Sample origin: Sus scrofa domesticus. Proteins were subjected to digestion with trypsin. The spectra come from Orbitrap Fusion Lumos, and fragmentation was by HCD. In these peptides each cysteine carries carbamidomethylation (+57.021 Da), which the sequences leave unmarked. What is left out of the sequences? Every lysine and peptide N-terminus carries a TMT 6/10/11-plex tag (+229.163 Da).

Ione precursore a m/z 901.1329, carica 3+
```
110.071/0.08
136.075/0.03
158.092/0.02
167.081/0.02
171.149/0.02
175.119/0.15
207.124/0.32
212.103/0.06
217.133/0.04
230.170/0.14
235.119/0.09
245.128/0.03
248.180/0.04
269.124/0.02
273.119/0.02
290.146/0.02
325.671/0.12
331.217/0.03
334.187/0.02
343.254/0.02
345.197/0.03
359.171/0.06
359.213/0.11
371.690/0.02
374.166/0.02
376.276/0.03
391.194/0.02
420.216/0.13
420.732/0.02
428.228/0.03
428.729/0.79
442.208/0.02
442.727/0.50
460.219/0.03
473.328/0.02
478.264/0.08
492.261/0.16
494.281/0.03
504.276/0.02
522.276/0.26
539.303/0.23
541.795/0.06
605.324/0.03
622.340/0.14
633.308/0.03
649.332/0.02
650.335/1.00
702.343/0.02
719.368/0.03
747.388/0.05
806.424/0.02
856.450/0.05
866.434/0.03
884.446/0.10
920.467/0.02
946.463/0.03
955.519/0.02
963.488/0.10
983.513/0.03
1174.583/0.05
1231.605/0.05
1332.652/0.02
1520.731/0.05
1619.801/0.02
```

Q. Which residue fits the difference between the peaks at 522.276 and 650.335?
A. Difference 128.059, in line with glutamine (Q) (residue mass 128.059).

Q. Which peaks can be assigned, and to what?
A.
* 175.119 = y1 +R
* 290.146 = y2 +D
* 391.194 = y3 +T
* 504.276 = y4 +L
* 605.324 = y5 +T
* 719.368 = y6 +N
* 866.434 = y7 +F
* 963.488 = y8 +P
* 1174.583 = y10 +PN
* 1231.605 = y11 +G
* 1332.652 = y12 +T
* 1520.731 = y14 +ST
* 1619.801 = y15 +V
* 359.213 = b1 +E
* 522.276 = b2 +Y
* 650.335 = b3 +Q
* 747.388 = b4 +P
* 884.446 = b5 +H
* 442.727 = b5^2+
* 983.513 = b6 +V
* 492.261 = b6^2+
* 541.795 = b7^2+ +V
* 158.092 = y1-17
* 273.119 = y2-17
* 374.166 = y3-17
* 702.343 = y6-17
* 946.463 = y8-17
* 633.308 = b3-17
* 331.217 = a1
* 494.281 = a2
* 622.340 = a3
* 856.450 = a5
* 955.519 = a6
* 207.124 = PH-28 internal
* 212.103 = PN internal
* 217.133 = PF-28 internal
* 235.119 = PH internal
* 245.128 = PF internal
* 269.124 = GPN internal
* 334.187 = PHV internal
* 359.171 = NPF internal
* 460.219 = PFNT internal
* 110.071 = Imm-H
* 136.075 = Imm-Y
* 230.170 = whole tag

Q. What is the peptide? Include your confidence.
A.
#1 EYQPHVVVSTTGPNPFNTLTDR, 0.99